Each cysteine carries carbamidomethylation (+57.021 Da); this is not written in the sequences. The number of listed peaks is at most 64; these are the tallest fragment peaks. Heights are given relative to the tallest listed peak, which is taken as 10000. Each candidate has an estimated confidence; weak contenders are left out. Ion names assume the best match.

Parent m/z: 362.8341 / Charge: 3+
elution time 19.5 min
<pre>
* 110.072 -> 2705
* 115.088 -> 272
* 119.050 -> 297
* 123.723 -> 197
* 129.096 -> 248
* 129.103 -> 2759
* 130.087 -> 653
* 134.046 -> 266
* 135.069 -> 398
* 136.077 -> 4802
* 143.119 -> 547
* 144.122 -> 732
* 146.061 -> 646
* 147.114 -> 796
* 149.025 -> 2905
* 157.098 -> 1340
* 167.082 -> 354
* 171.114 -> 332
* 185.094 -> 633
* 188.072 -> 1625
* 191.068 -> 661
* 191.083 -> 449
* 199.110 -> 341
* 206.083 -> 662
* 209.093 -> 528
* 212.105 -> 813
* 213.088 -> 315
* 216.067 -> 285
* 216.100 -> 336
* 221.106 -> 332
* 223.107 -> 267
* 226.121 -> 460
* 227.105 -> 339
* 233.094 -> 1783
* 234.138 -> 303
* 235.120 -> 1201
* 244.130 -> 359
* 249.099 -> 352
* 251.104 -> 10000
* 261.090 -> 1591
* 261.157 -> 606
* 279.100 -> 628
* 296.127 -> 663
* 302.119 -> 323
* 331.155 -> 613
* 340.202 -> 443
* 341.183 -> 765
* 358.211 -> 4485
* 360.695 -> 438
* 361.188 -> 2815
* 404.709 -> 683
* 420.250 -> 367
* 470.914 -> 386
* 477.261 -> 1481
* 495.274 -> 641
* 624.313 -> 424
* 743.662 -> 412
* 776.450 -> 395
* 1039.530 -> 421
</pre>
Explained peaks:
y1 147.114
y2 261.157
y3 358.211
y4 495.274
y5 624.313
y6²⁺ 361.188
y7²⁺ 404.709
b2 279.100
y1-H2O 129.103
y1-NH3 130.087
y2-NH3 244.130
y3-H2O 340.202
y3-NH3 341.183
y4-H2O 477.261
b2-H2O 261.090
a2 251.104
internal SP-CO 157.098
internal SP-H2O 167.082
internal SP 185.094
internal PQ[+0.9840]-CO 199.110
internal PN 212.105
internal PQ[+0.9840] 227.105
internal HP 235.120
imm. H 110.072
imm. Y 136.077
Likeliest peptide: DYSPQ[+0.9840]HPNK [99%]
PTMs: deamidation on Q5 | Formula: C47H67N13O17 | Matched intensity: 68% | Backbone bonds with an ion: 7 of 8 | Order taken from the database: D1-Y2

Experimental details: Species sampled: Homo sapiens. Digestion: trypsin. Fragmentation was done with HCD.